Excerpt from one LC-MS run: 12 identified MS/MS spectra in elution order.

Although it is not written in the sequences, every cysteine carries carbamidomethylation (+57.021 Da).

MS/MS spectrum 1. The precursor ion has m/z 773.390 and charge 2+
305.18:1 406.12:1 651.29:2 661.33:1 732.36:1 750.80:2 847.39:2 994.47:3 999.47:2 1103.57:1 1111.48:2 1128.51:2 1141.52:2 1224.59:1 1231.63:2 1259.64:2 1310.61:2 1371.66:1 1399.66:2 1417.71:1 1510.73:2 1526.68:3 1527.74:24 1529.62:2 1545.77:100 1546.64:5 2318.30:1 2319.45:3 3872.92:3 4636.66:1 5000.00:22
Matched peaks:
- 305.18: y3
- 1103.57: y10
- 1231.63: y11
- 1417.71: y12
- 999.47: b8
- 1128.51: b9
- 1399.66: b12
- 1111.48: b9-17
- 1310.61: b11-18
- 1371.66: a12
- 1545.77: precursor
Rank 1: QWQGLRDDELSAK
Match probability: 90%
Formula: C66H104N20O23
Explained intensity: 59%

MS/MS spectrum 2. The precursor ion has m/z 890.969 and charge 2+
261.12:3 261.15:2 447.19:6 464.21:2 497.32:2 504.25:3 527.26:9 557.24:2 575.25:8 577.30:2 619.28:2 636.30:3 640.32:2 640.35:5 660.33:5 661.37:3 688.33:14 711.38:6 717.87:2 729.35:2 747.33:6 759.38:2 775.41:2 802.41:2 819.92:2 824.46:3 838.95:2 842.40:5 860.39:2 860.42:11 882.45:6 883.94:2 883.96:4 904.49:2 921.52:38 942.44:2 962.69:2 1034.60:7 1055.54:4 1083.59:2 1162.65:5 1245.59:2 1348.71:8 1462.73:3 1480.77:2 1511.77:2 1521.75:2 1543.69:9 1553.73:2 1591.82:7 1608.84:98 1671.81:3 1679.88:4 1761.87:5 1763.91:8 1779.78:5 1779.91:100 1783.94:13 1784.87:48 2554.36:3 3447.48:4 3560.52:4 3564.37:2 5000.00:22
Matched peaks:
- 527.26: y4
- 640.35: y5
- 711.38: y6
- 824.46: y7
- 921.52: y8
- 1034.60: y9
- 1162.65: y10
- 1348.71: y12
- 1511.77: y13
- 1608.84: y14
- 1679.88: y15
- 504.25: b5
- 619.28: b6
- 747.33: b7
- 860.42: b8
- 904.49: y8-17
- 1591.82: y14-17
- 842.40: b8-18
- 882.45: precursor-17^2+
- 261.12: PY internal
- 447.19: PYAD internal
- 575.25: PYADQ internal
- 661.37: PLAIHE internal
- 688.33: PYADQI internal
Rank 1: TAPYADQIPLAIHENK
Match probability: 99%
Formula: C80H125N21O25
Explained intensity: 48%
From protein: Neuroendocrine convertase 2 (EDS130_LOCUS23166, A0A814YNK8)

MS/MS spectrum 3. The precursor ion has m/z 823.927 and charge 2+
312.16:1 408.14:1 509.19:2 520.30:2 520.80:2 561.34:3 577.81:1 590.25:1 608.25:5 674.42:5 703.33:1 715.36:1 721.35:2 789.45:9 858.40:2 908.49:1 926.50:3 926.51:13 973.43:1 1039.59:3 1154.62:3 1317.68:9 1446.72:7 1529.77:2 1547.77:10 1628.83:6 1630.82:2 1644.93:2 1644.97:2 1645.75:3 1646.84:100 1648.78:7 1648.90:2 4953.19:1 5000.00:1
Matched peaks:
- 561.34: y5
- 674.42: y6
- 789.45: y7
- 926.50: y8
- 1039.59: y9
- 520.30: y9^2+
- 1154.62: y10
- 577.81: y10^2+
- 1317.68: y11
- 1446.72: y12
- 1547.77: y13
- 608.25: b5
- 721.35: b6
- 858.40: b7
- 973.43: b8
- 908.49: y8-18
- 715.36: y12-17^2+
- 1529.77: y13-18
- 312.16: b3-18
- 590.25: b5-18
- 703.33: b6-18
- 1646.84: precursor
- 408.14: EYD internal
Rank 1: VTEYDIHDLTATIR
Match probability: 99%
Formula: C72H115N19O25
Explained intensity: 80%

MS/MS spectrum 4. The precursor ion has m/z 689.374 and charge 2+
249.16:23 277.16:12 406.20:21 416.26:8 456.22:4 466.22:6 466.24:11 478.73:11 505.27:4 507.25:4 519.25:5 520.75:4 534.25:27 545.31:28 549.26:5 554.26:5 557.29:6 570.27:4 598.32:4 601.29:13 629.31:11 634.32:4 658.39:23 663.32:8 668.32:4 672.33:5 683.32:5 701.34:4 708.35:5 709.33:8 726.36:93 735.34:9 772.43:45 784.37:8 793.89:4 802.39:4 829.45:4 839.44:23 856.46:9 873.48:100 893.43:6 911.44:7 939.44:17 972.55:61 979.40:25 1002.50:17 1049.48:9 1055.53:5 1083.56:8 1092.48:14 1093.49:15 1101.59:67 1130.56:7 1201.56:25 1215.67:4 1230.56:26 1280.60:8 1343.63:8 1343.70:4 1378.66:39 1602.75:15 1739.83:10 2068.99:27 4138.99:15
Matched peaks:
- 416.26: y3
- 545.31: y4
- 658.39: y5
- 772.43: y6
- 873.48: y7
- 972.55: y8
- 1101.59: y9
- 277.16: b2
- 406.20: b3
- 505.27: b4
- 856.46: y7-17
- 249.16: a2
Rank 1: YLEVTNLEQLR
Match probability: 99%
Formula: C61H100N16O20
Explained intensity: 39%

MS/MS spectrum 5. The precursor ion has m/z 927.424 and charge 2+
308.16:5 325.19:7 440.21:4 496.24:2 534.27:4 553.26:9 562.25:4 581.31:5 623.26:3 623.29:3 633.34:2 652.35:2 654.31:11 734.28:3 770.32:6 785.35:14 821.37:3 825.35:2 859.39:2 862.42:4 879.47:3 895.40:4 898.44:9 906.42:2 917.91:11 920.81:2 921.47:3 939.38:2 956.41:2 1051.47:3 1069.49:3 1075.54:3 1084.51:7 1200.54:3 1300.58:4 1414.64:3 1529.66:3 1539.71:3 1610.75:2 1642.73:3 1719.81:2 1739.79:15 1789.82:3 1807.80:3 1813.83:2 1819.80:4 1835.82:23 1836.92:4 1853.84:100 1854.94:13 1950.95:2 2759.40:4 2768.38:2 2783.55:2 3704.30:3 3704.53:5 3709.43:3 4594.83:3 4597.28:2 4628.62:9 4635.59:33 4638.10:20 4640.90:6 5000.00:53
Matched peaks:
- 496.24: y4
- 553.26: y5
- 654.31: y6
- 785.35: y7
- 898.44: y8
- 1084.51: y9
- 1300.58: y11
- 1414.64: y12
- 1529.66: y13
- 1642.73: y14
- 1739.79: y15
- 325.19: b3
- 440.21: b4
- 770.32: b7
- 956.41: b8
- 1069.49: b9
- 1200.54: b10
- 308.16: b3-17
- 939.38: b8-17
- 1853.84: precursor
Rank 1: NPIDNSEWLMTGSFDK
Match probability: 99%
Formula: C81H120N20O28S
Explained intensity: 43%

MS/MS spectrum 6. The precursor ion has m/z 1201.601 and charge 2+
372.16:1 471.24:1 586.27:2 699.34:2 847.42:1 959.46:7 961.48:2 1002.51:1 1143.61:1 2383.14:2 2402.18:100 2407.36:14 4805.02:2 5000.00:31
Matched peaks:
- 959.46: y8
- 372.16: b3
- 471.24: b4
- 586.27: b5
- 699.34: b6
- 1002.51: b9
- 2402.18: precursor
Rank 1: YHAVDLFGVQEALPNQMNDIK
Match probability: 90%
Formula: C107H164N28O33S
Explained intensity: 68%

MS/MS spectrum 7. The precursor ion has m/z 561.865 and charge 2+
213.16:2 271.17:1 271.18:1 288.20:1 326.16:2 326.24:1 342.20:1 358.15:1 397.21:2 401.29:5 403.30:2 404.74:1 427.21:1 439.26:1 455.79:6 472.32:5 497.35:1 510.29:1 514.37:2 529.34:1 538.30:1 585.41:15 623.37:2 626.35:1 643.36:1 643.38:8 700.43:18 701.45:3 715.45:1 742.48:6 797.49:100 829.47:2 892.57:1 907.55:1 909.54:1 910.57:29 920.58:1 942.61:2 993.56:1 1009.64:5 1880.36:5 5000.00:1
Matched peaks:
- 288.20: y2
- 401.29: y3
- 472.32: y4
- 585.41: y5
- 700.43: y6
- 797.49: y7
- 910.57: y8
- 455.79: y8^2+
- 1009.64: y9
- 213.16: b2
- 326.24: b3
- 271.17: y2-17
- 342.20: y6-17^2+
- 892.57: y8-18
- 397.21: PDLA internal
- 510.29: PDLAI internal
- 623.37: PDLAIL internal
Rank 1: IVLPDLAILR
Match probability: 99%
Formula: C53H95N13O13
Explained intensity: 80%

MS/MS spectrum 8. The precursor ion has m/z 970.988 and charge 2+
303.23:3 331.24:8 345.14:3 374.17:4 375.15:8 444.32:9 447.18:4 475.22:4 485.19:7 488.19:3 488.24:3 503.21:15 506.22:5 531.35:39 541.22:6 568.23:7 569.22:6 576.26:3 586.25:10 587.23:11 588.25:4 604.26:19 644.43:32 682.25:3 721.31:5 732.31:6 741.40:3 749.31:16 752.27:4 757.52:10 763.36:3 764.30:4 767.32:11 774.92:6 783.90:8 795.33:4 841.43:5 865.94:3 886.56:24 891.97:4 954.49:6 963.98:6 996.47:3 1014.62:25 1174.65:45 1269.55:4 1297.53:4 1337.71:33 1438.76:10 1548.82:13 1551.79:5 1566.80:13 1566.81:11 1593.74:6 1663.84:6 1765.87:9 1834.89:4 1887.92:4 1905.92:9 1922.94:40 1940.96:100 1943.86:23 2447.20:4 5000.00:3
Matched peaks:
- 331.24: y3
- 444.32: y4
- 531.35: y5
- 644.43: y6
- 757.52: y7
- 886.56: y8
- 1014.62: y9
- 1174.65: y10
- 1337.71: y11
- 1438.76: y12
- 1566.81: y13
- 783.90: y13^2+
- 841.43: y14^2+
- 891.97: y15^2+
- 375.15: b4
- 503.21: b5
- 604.26: b6
- 767.32: b7
- 1297.53: b11
- 1548.82: y13-18
- 774.92: y13-18^2+
- 1663.84: y14-18
- 1765.87: y15-17
- 485.19: b5-18
- 586.25: b6-18
- 587.23: b6-17
- 749.31: b7-18
- 475.22: a5
- 1269.55: a11
- 1940.96: precursor
- 345.14: TDQ internal
Rank 1: ASTDQTYCQEILSLLAK
Match probability: 99%
Formula: C83H137N21O30S
Explained intensity: 71%

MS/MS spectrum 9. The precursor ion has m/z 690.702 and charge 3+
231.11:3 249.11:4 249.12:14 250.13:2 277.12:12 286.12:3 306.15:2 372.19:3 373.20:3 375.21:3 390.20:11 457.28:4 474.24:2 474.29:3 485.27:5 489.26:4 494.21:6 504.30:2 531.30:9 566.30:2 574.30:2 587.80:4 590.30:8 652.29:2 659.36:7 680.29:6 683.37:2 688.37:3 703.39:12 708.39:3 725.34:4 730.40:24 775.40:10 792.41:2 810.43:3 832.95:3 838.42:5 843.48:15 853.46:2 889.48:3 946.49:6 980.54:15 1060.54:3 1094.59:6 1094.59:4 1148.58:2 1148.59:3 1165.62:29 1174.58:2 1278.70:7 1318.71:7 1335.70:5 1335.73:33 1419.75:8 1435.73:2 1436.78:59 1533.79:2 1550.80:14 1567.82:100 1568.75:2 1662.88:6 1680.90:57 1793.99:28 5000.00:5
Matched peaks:
- 531.30: y4
- 659.36: y5
- 730.40: y6
- 843.48: y7
- 980.54: y8
- 1094.59: y9
- 1165.62: y10
- 1278.70: y11
- 1335.73: y12
- 1436.78: y13
- 1567.82: y14
- 1680.90: y15
- 1793.99: y16
- 277.12: b2
- 390.20: b3
- 1148.59: y10-17
- 1318.71: y12-17
- 1419.75: y13-17
- 1550.80: y14-17
- 775.40: y14-18^2+
- 1662.88: y15-18
- 372.19: b3-18
- 485.27: b4-18
- 249.12: a2
Rank 1: EFLIMTGIANHLAQGWIR
Match probability: 99%
Formula: C95H148N26O24S
Explained intensity: 77%

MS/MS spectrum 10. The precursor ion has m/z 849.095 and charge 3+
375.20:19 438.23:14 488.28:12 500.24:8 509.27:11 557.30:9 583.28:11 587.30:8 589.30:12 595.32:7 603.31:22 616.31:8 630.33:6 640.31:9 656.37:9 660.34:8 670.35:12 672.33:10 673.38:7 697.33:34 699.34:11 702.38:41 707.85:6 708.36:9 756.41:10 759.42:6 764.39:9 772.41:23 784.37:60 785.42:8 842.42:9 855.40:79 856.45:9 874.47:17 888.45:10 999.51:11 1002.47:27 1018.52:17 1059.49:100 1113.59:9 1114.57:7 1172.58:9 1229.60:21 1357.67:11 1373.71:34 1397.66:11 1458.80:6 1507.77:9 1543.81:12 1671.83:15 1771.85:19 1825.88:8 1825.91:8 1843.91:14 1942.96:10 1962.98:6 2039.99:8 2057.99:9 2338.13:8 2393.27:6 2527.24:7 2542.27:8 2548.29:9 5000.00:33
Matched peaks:
- 438.23: y4
- 509.27: y5
- 640.31: y6
- 697.33: y7
- 784.37: y8
- 855.40: y9
- 1002.47: y10
- 1059.49: y11
- 1172.58: y12
- 1229.60: y13
- 1357.67: y14
- 707.85: y15^2+
- 764.39: y16^2+
- 1671.83: y18
- 1843.91: y20
- 1942.96: y21
- 2057.99: y22
- 375.20: b3
- 488.28: b4
- 603.31: b5
- 702.38: b6
- 874.47: b8
- 1018.52: b10
- 1373.71: b14
- 1543.81: b16
- 1397.66: y15-17
- 699.34: y15-17^2+
- 1825.88: y20-18
- 2039.99: y22-18
- 856.45: b8-18
- 1113.59: b11-18
- 1114.57: b11-17
Rank 1: LNFIDVATGSLGQGLGFASGMAYAGK
Match probability: 99%
Formula: C114H177N29O35S
Explained intensity: 68%

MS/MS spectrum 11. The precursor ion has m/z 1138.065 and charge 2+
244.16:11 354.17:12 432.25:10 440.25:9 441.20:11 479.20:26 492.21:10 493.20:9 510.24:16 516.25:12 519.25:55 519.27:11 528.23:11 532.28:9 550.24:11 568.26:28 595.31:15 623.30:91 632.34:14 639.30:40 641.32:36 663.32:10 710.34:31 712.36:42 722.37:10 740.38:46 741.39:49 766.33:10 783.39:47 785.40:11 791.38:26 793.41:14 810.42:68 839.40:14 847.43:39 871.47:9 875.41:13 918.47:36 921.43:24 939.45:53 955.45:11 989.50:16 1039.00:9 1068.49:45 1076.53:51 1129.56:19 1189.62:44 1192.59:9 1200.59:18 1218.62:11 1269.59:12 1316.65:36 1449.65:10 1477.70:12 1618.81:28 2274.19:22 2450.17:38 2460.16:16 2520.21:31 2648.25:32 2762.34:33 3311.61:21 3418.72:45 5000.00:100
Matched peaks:
- 519.25: y4
- 632.34: y5
- 847.43: y7
- 918.47: y8
- 989.50: y9
- 1076.53: y10
- 1189.62: y11
- 595.31: y11^2+
- 783.39: y14^2+
- 568.26: b5
- 639.30: b6
- 710.34: b7
- 939.45: b9
- 1618.81: y15-18
- 810.42: y15-17^2+
- 921.43: b9-18
- 1068.49: b10-18
- 1269.59: b12-17
- 1129.56: precursor-17^2+
Rank 1: (-17.03)-QVLEDAAQTFLSAANTITNER
Match probability: 99%
Formula: C97H155N27O36
Explained intensity: 40%

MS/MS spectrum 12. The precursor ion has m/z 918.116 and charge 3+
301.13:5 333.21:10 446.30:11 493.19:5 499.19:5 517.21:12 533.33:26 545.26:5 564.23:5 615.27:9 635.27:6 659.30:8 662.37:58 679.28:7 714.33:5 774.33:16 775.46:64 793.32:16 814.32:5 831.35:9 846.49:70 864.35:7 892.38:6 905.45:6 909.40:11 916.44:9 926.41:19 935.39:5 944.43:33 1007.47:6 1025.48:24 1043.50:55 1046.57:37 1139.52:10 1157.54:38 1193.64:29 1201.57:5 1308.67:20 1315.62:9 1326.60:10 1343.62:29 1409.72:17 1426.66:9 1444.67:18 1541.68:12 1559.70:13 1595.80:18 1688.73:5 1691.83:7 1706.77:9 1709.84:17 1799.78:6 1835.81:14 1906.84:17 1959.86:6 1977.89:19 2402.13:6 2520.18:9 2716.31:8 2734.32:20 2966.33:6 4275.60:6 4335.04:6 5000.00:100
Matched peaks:
- 333.21: y3
- 446.30: y4
- 533.33: y5
- 662.37: y6
- 775.46: y7
- 846.49: y8
- 1046.57: y10
- 1193.64: y11
- 1308.67: y12
- 1409.72: y13
- 1595.80: y14
- 1709.84: y15
- 545.26: b5
- 659.30: b6
- 774.33: b7
- 831.35: b8
- 944.43: b9
- 1043.50: b10
- 1157.54: b11
- 1343.62: b12
- 1444.67: b13
- 1559.70: b14
- 1706.77: b15
- 1835.81: b16
- 1906.84: b17
- 1977.89: b18
- 1691.83: y15-18
- 2520.18: y23-18
- 814.32: b8-17
- 1326.60: b12-17
- 1426.66: b13-18
- 1541.68: b14-18
- 1959.86: b18-18
- 2402.13: b22-18
- 916.44: a9
- 1315.62: a12
- 301.13: NW internal
- 493.19: TDFE internal
- 517.21: NWTD internal
Rank 1: TLDTNNDGLVNWTDFEAAIESIVSK
Match probability: 99%
Formula: C120H186N30O44
Explained intensity: 71%

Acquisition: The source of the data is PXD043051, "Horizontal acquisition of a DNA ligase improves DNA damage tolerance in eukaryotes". Species sampled: Adineta vaga. The enzyme used for digestion was trypsin. The spectra were recorded on timsTOF Pro.